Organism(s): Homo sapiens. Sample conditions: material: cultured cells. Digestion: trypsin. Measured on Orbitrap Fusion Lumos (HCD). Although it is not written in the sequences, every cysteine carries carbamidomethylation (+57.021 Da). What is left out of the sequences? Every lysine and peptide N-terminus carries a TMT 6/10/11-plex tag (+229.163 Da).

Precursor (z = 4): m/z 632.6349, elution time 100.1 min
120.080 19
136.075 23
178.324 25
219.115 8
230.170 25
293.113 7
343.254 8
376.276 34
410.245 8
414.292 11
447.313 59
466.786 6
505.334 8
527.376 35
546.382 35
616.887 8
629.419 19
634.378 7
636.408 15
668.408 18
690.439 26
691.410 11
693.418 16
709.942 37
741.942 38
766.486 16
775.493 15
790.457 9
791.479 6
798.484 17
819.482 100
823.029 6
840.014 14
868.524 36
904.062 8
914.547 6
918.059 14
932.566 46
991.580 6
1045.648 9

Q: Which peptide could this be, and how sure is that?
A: IAIYELLFKEGVM(ox)VAK (prob. 0.99)

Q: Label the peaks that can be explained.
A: 376.276 = y1, 447.313 = y2, 546.382 = y3, 693.418 = y4, 668.408 = y8^2+, 741.942 = y9^2+, 798.484 = y10^2+, 343.254 = b1, 414.292 = b2, 527.376 = b3, 690.439 = b4, 819.482 = b5, 932.566 = b6, 1045.648 = b7, 775.493 = b9^2+, 840.014 = b10^2+, 868.524 = b11^2+, 918.059 = b12^2+, 991.580 = b13^2+, 629.419 = y4-64, 914.547 = y7-64, 636.408 = y8-64^2+, 709.942 = y9-64^2+, 766.486 = b9-18^2+, 293.113 = internal YE, 505.334 = internal FK, 634.378 = internal FKE, 120.080 = immonium F, 136.075 = immonium Y, 230.170 = cleaved tag

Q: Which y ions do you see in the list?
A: y1, y2, y3, y4, y8, y9 and y10.

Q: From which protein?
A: Small ribosomal subunit protein eS10 (RPS10, P46783), residues 9 to 24.